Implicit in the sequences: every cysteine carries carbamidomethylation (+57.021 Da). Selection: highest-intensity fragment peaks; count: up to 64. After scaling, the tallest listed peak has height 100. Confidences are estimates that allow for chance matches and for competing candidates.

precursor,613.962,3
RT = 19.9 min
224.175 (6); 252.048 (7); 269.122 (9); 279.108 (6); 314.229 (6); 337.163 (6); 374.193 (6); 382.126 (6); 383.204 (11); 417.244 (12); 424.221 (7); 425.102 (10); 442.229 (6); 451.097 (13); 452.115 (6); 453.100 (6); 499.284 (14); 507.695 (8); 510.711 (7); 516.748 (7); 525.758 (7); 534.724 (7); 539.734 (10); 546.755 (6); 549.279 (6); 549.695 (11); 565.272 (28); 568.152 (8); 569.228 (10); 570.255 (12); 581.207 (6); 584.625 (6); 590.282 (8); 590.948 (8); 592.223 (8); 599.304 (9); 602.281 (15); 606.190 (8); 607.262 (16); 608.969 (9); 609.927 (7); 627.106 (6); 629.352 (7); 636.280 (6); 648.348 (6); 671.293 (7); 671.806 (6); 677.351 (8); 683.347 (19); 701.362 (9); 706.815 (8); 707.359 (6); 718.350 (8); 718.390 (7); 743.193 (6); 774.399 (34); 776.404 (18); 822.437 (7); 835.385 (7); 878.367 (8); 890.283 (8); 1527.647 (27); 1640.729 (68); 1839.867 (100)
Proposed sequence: AKLDAAGHYDDHEIER (prob. 0.90)
PTMs: none; Chemical formula: C78H118N24O28; Theoretical neutral mass: 1838.8547 Da; Backbone bonds with an ion: 8 of 15; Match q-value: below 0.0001; Source protein: Type I restriction-modification system restriction subunit (CCNA_00659, A0A0H3C5A5); Position in protein: 746-761; Taxon: Caulobacter vibrioides; Order taken from the database: A6-G7, H8-D11, H12-E13, I14-R16
Assigned peaks: 337.163 int. AAGH, 374.193 b8-NH3²⁺, 417.244 y3, 499.284 b5, 570.255 b11-H2O²⁺, 590.282 y15³⁺, 607.262 y9²⁺, 671.293 y11²⁺, 683.347 y5, 706.815 y12²⁺, 1527.647 y13, 1640.729 y14, 1839.867 p

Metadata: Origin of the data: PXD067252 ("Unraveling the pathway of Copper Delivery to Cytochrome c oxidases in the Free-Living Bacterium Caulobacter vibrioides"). Organism(s): Caulobacter vibrioides NA1000. Recorded for this sample: strain: NA1000; material: whole cells. Cleavage enzyme: trypsin. For these measurements the instrument was timsTOF Pro.